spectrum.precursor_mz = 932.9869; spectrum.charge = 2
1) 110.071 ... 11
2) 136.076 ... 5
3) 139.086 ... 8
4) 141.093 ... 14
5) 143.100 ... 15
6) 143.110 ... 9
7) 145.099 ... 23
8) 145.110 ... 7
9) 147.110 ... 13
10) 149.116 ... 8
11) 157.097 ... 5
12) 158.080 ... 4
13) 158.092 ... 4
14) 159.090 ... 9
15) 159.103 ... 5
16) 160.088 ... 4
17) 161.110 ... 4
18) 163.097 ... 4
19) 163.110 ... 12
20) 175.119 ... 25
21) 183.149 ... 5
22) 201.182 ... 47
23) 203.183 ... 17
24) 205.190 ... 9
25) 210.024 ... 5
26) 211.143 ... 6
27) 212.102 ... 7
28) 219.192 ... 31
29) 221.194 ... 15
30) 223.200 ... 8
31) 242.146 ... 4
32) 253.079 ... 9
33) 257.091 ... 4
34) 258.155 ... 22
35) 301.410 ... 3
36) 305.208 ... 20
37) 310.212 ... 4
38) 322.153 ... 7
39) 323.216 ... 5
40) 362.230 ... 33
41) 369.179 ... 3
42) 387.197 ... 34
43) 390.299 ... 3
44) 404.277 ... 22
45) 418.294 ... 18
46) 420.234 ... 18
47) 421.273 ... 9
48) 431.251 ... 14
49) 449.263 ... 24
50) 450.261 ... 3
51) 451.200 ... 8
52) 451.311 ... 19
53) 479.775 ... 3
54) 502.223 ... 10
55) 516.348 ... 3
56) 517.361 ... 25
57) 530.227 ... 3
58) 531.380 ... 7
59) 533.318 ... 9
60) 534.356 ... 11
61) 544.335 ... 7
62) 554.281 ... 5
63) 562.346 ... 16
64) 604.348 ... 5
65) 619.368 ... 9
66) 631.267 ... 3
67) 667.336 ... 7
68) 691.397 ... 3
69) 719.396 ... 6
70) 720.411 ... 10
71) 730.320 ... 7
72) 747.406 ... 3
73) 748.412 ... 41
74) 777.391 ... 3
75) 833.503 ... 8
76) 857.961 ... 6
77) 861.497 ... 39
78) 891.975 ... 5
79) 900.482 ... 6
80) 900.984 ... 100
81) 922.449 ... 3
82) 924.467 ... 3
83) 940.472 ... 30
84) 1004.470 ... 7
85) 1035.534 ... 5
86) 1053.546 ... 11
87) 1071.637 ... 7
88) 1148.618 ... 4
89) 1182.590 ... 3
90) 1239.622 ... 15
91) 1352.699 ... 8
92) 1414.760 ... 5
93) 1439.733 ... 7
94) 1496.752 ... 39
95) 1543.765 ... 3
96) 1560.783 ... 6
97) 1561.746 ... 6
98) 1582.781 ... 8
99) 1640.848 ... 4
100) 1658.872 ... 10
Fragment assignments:
y1-NH3+ 158.092
y1+ 175.119
y2-CH4SO+ 258.155
internal PIV 310.212
y2+ 322.153
b1+ 362.230
y3-CH4SO+ 387.197
a2+ 421.273
b2-H2O+ 431.251
b2+ 449.263
y3+ 451.200
y4-CH4SO+ 502.223
a3+ 534.356
b3-H2O+ 544.335
internal PIVED 554.281
b3+ 562.346
b4+ 619.368
y5-CH4SO+ 631.267
b5+ 748.412
a6+ 833.503
b6+ 861.497
parent-CH4SO++ 900.984
parent-NH3++ 924.467
y8-CH4SO+ 940.472
y8+ 1004.470
y9-CH4SO+ 1053.546
b8+ 1071.637
y10-CH4SO+ 1182.590
y11-CH4SO+ 1239.622
y12-CH4SO+ 1352.699
b11+ 1414.760
y13-CH4SO+ 1439.733
Peptide call: [iTRAQ8plex]-GSLGELPIVEDEM[Oxidation]R (confidence 99%)
Chemical formula: C72[13C]7H133N20[15N]O28S
Theoretical neutral mass: 1863.9555 Da
Precursor mass error: +2.0 ppm
Bonds covered: 10 of 13
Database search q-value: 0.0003
Organism: Penaeus vannamei
Residues the ladder does not order: P7-I8, V9-D11

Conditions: The specimen is from Penaeus vannamei. The sample: material: hepatopancreas; treatment: white spot syndrome virus infection; time: 12 h post infection. Digestion enzyme: trypsin. Tandem mass spectra were obtained on Q Exactive HF.